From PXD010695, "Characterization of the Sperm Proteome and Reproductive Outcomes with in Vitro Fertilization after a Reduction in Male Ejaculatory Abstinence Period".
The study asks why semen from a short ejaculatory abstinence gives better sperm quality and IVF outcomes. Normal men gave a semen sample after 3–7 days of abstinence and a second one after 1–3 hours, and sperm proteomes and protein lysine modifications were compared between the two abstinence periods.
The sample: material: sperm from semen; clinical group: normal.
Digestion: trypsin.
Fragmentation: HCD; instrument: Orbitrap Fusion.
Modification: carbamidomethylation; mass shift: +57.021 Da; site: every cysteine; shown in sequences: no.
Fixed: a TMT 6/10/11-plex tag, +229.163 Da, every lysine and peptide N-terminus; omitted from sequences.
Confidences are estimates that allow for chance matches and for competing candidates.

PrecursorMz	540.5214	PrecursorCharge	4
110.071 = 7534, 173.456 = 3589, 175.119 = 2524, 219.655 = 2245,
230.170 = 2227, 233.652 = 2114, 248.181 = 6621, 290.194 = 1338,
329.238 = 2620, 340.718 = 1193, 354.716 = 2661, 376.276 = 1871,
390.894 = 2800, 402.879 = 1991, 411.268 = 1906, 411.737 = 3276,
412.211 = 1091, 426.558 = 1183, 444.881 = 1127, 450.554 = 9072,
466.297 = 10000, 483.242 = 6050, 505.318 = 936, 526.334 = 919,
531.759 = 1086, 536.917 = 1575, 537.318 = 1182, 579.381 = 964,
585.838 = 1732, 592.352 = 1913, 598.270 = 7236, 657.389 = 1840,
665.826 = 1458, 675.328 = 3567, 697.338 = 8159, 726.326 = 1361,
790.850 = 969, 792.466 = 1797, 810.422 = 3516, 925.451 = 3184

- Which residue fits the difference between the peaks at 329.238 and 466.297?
  With a residue mass of 137.059, histidine (H) matches the gap of 137.059.

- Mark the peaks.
  466.30 -> b2+, 450.55 -> b10+++, 697.34 -> y6+, 110.07 -> imm H, 598.27 -> y5+, 483.24 -> y4+, 675.33 -> b10++, 810.42 -> y7+, 411.74 -> b5++, 925.45 -> y8+, 354.72 -> b4++, 329.24 -> b1+, 175.12 -> y1+, 230.17 -> tag ion, 233.65 -> b2++, 726.33 -> y13++, 290.19 -> b3++, 412.21 -> b9+++, 531.76 -> y9++, 790.85 -> y14++, 579.38 -> b3+

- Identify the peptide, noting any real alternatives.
  VHLENMGSHDIVDGNHR
Assignment confidence: 0.99
Could also be: nothing close

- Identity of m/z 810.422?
  The peak at m/z 810.422 belongs to y7+, i.e. the last 7 residues (IVDGNHR), charge 1+.

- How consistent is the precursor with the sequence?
  A theoretical m/z of 540.5208 puts the error at +1.1 ppm.